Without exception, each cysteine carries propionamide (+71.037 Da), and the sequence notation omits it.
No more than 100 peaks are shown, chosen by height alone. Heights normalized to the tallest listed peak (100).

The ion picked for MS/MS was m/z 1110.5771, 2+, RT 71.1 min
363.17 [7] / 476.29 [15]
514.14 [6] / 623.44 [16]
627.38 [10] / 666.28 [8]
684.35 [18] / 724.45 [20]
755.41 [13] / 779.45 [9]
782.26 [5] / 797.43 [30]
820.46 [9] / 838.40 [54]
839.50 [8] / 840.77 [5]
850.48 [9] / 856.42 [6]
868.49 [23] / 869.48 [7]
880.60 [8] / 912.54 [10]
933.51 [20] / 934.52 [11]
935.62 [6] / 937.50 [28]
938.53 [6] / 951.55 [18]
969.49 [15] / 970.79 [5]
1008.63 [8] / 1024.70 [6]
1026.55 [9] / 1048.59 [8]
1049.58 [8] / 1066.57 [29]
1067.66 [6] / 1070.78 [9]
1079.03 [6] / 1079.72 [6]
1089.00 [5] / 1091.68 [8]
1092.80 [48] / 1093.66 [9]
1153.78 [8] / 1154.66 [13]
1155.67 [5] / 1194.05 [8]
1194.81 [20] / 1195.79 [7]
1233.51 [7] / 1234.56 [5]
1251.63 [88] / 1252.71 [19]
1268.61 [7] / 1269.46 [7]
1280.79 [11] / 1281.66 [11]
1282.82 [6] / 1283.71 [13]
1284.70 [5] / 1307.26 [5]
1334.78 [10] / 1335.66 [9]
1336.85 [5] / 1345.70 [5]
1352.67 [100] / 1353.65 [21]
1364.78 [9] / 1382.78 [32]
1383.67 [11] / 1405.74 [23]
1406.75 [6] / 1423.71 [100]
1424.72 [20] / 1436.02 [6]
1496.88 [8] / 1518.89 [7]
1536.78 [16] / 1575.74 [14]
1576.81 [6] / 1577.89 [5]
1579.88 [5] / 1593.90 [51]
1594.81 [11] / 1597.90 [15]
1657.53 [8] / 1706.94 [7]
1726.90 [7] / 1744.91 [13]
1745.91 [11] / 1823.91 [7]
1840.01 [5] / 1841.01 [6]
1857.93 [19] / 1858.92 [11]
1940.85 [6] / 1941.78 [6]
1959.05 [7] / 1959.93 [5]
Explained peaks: 363.17 y3 | 476.29 y4 | 514.14 b5 | 623.44 y5 | 627.38 b6 | 666.28 b7-H2O | 684.35 b7 | 724.45 y6 | 779.45 b8-H2O | 797.43 b8 | 820.46 y7-H2O | 838.40 y7 | 839.50 y7 iso1 | 850.48 b9-H2O | 868.49 b9 | 869.48 b9 iso1 | 880.60 y17-H2O^2+ | 937.50 y8 | 938.53 y8 iso1 | 951.55 b10-H2O | 969.49 b10 | 1008.63 b11-H2O | 1026.55 b11 | 1048.59 y9-H2O | 1066.57 y9 | 1067.66 y9 iso1 | 1154.66 b12 | 1155.67 b12 iso1 | 1251.63 y11 | 1252.71 y11 iso1 | 1283.71 b13 | 1284.70 b13 iso1 | 1352.67 y12 | 1353.65 y12 iso1 | 1364.78 b14-H2O | 1382.78 b14 | 1383.67 b14 iso1 | 1405.74 y13-H2O | 1423.71 y13 | 1424.72 y13 iso1 | 1496.88 b15 | 1518.89 y14-H2O | 1536.78 y14 | 1575.74 y15-H2O | 1579.88 b16-H2O | 1593.90 y15 | 1594.81 y15 iso1 | 1597.90 b16 | 1706.94 y16 | 1726.90 b17-H2O | 1744.91 b17 | 1745.91 b17 iso1 | 1840.01 b18-H2O | 1857.93 b18 | 1858.92 b18 iso1 | 1959.05 b19 | 1959.93 b19 iso1
Sequence: IAEEALGLATGQEVNTFLTSR, probability 0.99
PTMs: none
Monoisotopic mass: 2219.1434 Da
Mass error: -1.7 ppm
Explained intensity: 74%
Backbone bonds with an ion: 15 of 20
Observed mass: 2219.140 Da
Residues the ladder does not order: I1-A5, S20-R21

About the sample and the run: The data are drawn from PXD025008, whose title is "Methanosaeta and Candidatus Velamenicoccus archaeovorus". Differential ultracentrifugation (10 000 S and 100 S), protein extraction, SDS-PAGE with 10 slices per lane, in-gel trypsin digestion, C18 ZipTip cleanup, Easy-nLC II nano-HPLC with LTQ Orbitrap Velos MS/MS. Recorded for this sample: run type: fraction series; organism: Methanosaeta and Candidatus Velamenicoccus archaeovorus (enrichment culture); material: cells; medium: methanogenic medium with limonene as carbon source; extract: 10 000 S pellet (10kS cells); fraction: gel slice 04. Digestion protease: trypsin. The spectra come from LTQ Orbitrap Velos, and fragmentation was by CID. The fragment scans are low resolution (about ±0.5 m/z).